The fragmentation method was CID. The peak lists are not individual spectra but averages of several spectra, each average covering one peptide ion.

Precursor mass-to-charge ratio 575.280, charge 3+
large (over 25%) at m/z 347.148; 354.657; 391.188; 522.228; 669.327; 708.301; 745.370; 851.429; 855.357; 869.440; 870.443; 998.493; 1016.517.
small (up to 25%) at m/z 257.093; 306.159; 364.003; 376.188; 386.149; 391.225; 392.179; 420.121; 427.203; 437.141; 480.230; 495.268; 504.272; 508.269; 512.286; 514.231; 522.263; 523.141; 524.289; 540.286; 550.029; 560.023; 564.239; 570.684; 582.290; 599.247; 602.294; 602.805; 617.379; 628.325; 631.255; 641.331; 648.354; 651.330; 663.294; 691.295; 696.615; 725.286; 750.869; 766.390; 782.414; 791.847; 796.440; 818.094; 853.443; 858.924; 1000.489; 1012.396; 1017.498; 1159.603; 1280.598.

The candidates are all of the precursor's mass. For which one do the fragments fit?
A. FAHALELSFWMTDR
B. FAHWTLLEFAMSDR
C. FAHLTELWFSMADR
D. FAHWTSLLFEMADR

Answer: A (FAHALELSFWMTDR).

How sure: near certain, 99%
Fragment assignments:
* 354.657 = y5²⁺
* 391.188 = y3
* 427.203 = b4
* 512.286 = a5
* 522.228 = y4
* 540.286 = b5
* 641.331 = a6
* 669.327 = b6
* 708.301 = y5
* 782.414 = b7
* 851.429 = b8-H2O
* 869.440 = b8
* 870.443 = b8 iso1
* 998.493 = b9-H2O